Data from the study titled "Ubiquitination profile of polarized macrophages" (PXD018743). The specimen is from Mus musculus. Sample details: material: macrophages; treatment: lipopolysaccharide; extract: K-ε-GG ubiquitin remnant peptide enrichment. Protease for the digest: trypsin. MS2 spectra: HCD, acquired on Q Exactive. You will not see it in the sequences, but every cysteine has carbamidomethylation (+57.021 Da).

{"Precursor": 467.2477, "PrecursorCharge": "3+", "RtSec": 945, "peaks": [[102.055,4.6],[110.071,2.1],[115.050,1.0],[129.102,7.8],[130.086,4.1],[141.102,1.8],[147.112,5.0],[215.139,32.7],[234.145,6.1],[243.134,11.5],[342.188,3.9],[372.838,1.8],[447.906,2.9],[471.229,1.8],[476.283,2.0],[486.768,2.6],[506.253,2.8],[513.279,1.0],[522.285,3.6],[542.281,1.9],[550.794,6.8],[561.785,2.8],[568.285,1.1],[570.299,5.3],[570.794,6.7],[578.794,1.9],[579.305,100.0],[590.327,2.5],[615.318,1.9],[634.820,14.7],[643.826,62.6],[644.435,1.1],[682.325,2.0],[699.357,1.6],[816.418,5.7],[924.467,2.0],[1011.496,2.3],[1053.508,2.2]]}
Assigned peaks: y9++ = 579.305 | y10++ = 643.826 | a2 = 215.139 | y10-H2O++ = 634.820 | b2 = 243.134 | y1-H2O = 129.102 | y8++ = 550.794 | y9-NH3++ = 570.794 | y2 = 234.145 | y6 = 816.418 | y9-H2O++ = 570.299 | y1 = 147.112 | E immonium = 102.055 | y1-NH3 = 130.086 | internal GQR = 342.188 | y7++ = 486.768 | y4 = 590.327 | y3 = 476.283 | y8-NH3++ = 542.281 | internal EGQR = 471.229
Proposed peptide: LEGQRPENK(gg)SK (confidence 99%)
Mods: a diglycine remnant of ubiquitin on K9; Theoretical neutral mass: 1398.7215 Da; Matched intensity: 89%; Neutral mass: 1398.721 Da